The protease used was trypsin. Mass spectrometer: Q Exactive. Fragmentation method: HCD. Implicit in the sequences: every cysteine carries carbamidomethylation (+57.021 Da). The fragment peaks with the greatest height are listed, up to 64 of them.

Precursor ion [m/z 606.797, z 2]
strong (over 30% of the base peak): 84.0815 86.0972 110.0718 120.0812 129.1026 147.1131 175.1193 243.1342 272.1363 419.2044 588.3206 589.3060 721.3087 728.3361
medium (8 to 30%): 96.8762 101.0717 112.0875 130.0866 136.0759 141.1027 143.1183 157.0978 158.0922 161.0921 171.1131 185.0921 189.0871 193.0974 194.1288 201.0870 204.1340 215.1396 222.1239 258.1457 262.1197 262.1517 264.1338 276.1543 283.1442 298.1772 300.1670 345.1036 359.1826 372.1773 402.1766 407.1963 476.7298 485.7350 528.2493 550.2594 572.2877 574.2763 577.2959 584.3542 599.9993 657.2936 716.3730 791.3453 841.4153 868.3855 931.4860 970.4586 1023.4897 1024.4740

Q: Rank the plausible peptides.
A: LEELAEHESR, high

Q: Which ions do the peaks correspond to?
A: 86.0972 (imm(L/I)), 110.0718 (imm(H)), 112.0875 (imm(R-NH3)), 158.0922 (y1-NH3), 175.1193 (y1), 215.1396 (a2), 243.1342 (b2), 262.1517 (y2), 372.1773 (b3), 476.7298 (y8-H2O 2+), 485.7350 (y8 2+), 528.2493 (y4), 550.2594 (y9 2+), 657.2936 (y5), 728.3361 (y6), 841.4153 (y7), 970.4586 (y8)

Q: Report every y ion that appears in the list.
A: y1, y2, y4, y5, y6, y7, y8 and y9.